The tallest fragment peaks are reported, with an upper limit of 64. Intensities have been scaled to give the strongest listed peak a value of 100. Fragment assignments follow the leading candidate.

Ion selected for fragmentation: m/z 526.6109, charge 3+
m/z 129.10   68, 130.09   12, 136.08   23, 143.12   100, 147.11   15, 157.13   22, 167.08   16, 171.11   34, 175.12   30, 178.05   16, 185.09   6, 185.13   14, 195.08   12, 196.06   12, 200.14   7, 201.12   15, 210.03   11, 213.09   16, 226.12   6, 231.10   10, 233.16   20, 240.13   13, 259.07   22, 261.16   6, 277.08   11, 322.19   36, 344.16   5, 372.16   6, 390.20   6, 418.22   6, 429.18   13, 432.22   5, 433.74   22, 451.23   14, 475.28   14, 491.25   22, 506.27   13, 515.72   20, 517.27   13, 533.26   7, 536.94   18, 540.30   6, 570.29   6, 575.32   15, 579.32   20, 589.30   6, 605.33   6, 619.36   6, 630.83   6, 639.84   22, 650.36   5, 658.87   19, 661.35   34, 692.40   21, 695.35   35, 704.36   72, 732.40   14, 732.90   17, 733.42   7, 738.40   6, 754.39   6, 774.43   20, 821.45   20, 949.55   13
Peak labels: 143.12 is a_2; 704.36 is y_11 2+; 322.19 is y_2; 695.35 is y_11-H2O 2+; 171.11 is b_2; 175.12 is y_1; 491.25 is b_9-H2O 2+; 639.84 is y_10 2+; 692.40 is y_5; 821.45 is y_6; 579.32 is y_4; 575.32 is y_9 2+; 451.23 is y_3; 475.28 is y_7 2+; 949.55 is y_7; 226.12 is y_3 2+; 630.83 is y_10-H2O 2+
Possible identities:
#1 AVEEAEKEIKEFR (99%)
Chemical formula: C69H112N18O24
Precursor error: +0.7 ppm
Matched intensity: 43%
Cleavages seen: 10 of 12
Protein match: V-type proton ATPase subunit G (atp6v1g, Q54Z13)
Location: 35-47
Species: Dictyostelium discoideum

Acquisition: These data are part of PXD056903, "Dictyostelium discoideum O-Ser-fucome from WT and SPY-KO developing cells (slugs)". Species: Dictyostelium discoideum. Digestion protease: trypsin. Precursors were fragmented using HCD; instrument: Q Exactive Plus.